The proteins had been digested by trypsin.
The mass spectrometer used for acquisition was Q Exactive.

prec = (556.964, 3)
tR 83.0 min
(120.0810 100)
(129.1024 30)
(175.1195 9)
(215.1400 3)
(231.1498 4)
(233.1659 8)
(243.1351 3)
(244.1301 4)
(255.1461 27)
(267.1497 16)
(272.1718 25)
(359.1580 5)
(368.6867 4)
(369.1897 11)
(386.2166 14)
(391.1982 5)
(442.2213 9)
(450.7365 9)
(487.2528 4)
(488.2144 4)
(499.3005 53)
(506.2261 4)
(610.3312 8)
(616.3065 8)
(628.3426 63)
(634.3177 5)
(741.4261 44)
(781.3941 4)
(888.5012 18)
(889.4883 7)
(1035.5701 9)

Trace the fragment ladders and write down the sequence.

Neutral precursor mass: 1667.870 Da, from m/z 556.964 at charge 3+.

Reading the y ions from the C-terminus, with water plus a proton (19.018) as the start:
y1 175.1195: +156.1017 = R
y2 272.1718: +97.0523 = P
y3 386.2166: +114.0448 = N
y4 499.3005: +113.0839 = L/I
y5 628.3426: +129.0421 = E
y6 741.4261: +113.0835 = L/I
y7 888.5012: +147.0751 = F
y8 1035.5701: +147.0689 = F
Delta mass, final y ion to intact peptide (MH+): 633.31 = a stretch that the mass alone does not identify

b series read N-terminus first; origin at a proton (1.007):
b2 244.1301: +243.1228 = a gap (could be D + K, or R + S, in either order)
b3 359.1580: +115.0279 = D
b4 487.2528: +128.0948 = K
b5 634.3177: +147.0649 = F
b6 781.3941: +147.0764 = F

From these steps alone: {243.1228}DKFFFLELNPR. I and L are not distinguished.

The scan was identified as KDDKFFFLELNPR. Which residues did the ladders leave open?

243.1228: KD, 243.122 by calculation
The peptide's calculated mass is 1667.867 Da.

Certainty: very strong, 99%
Fragment ions:
m/z 120.0810: F immonium
m/z 175.1195: y1
m/z 215.1400: int. LE-CO
m/z 243.1351: int. LE
m/z 244.1301: b2
m/z 255.1461: y2-NH3
m/z 272.1718: y2
m/z 359.1580: b3
m/z 369.1897: y3-NH3
m/z 386.2166: y3
m/z 391.1982: b6^2
m/z 487.2528: b4
m/z 499.3005: y4
m/z 506.2261: int. DDKF
m/z 610.3312: y5-H2O
m/z 616.3065: b5-H2O
m/z 628.3426: y5
m/z 634.3177: b5
m/z 741.4261: y6
m/z 781.3941: b6
m/z 888.5012: y7
m/z 1035.5701: y8